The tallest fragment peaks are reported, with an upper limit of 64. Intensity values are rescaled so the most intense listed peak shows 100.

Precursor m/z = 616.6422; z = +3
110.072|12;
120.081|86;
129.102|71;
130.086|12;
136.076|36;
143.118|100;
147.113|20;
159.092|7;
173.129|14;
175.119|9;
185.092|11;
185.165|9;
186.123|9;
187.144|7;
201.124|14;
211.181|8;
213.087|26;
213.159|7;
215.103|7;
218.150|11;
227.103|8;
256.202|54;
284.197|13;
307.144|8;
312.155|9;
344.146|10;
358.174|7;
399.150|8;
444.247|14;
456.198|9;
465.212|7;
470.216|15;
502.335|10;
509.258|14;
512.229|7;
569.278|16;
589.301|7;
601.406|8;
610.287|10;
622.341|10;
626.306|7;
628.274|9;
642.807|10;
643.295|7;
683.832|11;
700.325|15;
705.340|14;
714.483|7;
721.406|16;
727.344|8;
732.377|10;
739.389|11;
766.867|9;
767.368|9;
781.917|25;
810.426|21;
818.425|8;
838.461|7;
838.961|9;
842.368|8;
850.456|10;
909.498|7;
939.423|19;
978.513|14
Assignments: y1 +K 147.113, y2 +C(+57.02) 307.144, y4 +SA 465.212, y5 +Y 628.274, y6 +V 727.344, y7 +D 842.368, y8 +P 939.423, y8 2+ 470.216, b4 456.198, b5 +I 569.278, b6 +G 626.306, b7 +I 739.389, b8 +A 810.426, b9 +V 909.498, y1-H2O 129.102, y1-NH3 130.086, internal-IGI 284.197, internal-VPD 312.155, H immonium 110.072, F immonium 120.081, Y immonium 136.076
Top candidate: (+57.02)-GFGHIGIAVPDVYSAC(+57.02)K, probability 40%; or GFGH(+57.02)IGIAVPDVYSAC(+57.02)K, probability 35%; or other, probability 25%
Same sequence; the site is what is uncertain.
Neutral mass: 1846.905 Da

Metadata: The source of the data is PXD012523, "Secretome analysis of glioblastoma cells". The sample derives from Homo sapiens. Conditioned medium filtered and concentrated (10 kDa), ethanol-precipitated, trypsin in-solution digest, SPE desalting; 1 µg peptide on nano-RSLC C18 50 cm, 180 min gradient, Q Exactive Plus, DDA top15 HCD. The protease used was trypsin. The technique used to fragment the peptides was HCD.